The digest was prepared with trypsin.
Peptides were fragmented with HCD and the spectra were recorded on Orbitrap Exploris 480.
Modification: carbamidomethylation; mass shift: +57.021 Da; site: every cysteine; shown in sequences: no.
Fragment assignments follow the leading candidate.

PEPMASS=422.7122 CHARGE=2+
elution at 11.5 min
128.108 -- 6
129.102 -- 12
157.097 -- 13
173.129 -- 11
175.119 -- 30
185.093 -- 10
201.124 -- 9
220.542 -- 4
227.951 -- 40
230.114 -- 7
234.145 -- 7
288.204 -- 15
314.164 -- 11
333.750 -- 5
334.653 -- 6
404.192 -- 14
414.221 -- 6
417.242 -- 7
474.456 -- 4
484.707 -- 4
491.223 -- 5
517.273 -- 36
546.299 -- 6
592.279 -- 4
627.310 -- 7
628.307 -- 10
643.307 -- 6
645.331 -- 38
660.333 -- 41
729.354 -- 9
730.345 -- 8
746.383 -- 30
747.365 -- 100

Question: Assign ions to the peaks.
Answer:
y1: 175.119
y2: 288.204
y3: 417.242
y5: 660.333
y6: 747.365
b2: 185.093
y5-NH3: 643.307
y6-H2O: 729.354
y6-NH3: 730.345
a2: 157.097

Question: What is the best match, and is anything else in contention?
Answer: PSNEELR
Posterior probability: 0.99

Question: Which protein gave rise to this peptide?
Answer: Septin-11 (Septin11, Q8C1B7, Mus musculus), residues 8 to 14 (other genes whose proteins hold it: 1).

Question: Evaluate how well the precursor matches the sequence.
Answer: Using the theoretical m/z of 422.7116, one obtains an error of +1.4 ppm.

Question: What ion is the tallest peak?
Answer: m/z 747.365 represents y6, namely the last 6 residues (SNEELR), charge 1+.

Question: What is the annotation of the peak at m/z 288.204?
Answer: The ion at m/z 288.204 is y2, corresponding to the last 2 residues (LR), charge 1+.